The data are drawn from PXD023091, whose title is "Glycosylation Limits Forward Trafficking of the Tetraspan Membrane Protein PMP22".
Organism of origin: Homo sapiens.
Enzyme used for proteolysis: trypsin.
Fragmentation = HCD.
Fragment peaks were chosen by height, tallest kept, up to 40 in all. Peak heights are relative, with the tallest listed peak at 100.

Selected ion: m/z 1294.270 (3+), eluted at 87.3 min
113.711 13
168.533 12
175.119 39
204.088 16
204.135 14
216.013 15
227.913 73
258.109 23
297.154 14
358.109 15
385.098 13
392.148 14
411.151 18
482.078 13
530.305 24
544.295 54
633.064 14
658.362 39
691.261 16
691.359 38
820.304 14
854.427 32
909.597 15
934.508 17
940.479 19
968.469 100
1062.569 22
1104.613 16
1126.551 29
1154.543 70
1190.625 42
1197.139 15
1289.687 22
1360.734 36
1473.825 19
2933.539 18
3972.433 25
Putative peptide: (tmt)-AQDFYNWPDESFDEMDSTLAVQQYIQQNIR (0.90)
Molecular formula: C169[13C]4H251N42[15N]O57S
Calculated mass: 3879.7889 Da
Bonds covered: 14 of 29
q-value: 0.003
Organism: Homo sapiens
Neutral mass: 3879.788 Da
Stretches of unproven order: A1-D3, P8-T18, Y24-I25, Q27-I29
Fragment matches: 968.469 = b6 | 1154.543 = b7 | 544.295 = b3 | 1190.625 = y9 | 658.362 = y5 | 175.119 = y1 | 691.359 = b4 | 1360.734 = y11 | 854.427 = b5 | 1126.551 = a7 | 530.305 = y4 | 1062.569 = y8 | 1289.687 = y10 | 940.479 = a6 | 1473.825 = y12 | 934.508 = y7 | 691.261 = internal PDESFD | 392.148 = internal FDE